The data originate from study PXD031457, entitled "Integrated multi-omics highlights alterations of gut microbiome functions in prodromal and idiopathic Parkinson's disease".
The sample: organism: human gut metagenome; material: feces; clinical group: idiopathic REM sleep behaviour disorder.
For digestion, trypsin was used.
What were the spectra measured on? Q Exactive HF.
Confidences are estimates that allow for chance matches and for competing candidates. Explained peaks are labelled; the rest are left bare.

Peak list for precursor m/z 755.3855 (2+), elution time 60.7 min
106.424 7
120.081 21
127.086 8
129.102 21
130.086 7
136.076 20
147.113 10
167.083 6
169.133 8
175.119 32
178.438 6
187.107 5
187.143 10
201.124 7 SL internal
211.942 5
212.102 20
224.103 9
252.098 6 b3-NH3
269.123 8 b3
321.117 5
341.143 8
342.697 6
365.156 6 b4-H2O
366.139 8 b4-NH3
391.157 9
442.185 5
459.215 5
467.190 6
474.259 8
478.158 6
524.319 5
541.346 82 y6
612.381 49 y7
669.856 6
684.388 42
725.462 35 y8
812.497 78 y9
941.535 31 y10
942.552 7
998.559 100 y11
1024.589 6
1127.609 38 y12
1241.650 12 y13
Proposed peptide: NGPNEGESLAPVAAAL
Match confidence: tentative
Precursor neutral mass: 1508.756 Da